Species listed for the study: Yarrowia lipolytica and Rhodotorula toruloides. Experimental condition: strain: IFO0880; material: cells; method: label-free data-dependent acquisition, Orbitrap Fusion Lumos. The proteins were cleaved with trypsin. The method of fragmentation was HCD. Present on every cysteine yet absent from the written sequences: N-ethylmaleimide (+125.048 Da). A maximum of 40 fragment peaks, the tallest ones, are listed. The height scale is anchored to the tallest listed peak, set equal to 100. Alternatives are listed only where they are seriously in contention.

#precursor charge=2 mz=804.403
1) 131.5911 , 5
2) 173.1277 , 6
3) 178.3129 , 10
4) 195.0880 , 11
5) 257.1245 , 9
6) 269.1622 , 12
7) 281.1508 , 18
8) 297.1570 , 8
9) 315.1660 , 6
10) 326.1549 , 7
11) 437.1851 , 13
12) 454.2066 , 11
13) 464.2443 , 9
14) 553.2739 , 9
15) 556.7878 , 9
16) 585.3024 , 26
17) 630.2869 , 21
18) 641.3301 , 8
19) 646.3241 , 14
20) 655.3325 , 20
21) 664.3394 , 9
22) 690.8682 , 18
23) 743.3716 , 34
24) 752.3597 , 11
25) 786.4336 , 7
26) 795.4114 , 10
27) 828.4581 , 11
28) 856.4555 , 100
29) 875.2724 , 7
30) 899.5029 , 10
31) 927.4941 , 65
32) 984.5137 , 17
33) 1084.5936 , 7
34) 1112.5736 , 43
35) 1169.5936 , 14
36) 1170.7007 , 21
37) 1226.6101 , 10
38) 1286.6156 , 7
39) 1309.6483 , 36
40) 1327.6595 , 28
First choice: RTEQDLIAGQGGTVY
How sure: 99%
Mods: none; Molecular formula: C68H110N20O25; Matched intensity: 71%; Backbone bonds with an ion: 9 of 14; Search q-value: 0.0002; Neutral mass: 1606.791 Da; Cleavage: one end was not made by the enzyme
Peak labels: 257.1245 (int AGQ), 281.1508 (y2+), 315.1660 (int GGTV), 556.7878 (b10++), 585.3024 (b11++), 630.2869 (b5+), 655.3325 (b13-H2O++), 664.3394 (b13++), 743.3716 (b6+), 752.3597 (y8+), 828.4581 (a7+), 856.4555 (b7+), 899.5029 (a8+), 927.4941 (b8+), 984.5137 (b9+), 1112.5736 (b10+), 1169.5936 (b11+), 1226.6101 (b12+), 1309.6483 (b13-H2O+), 1327.6595 (b13+)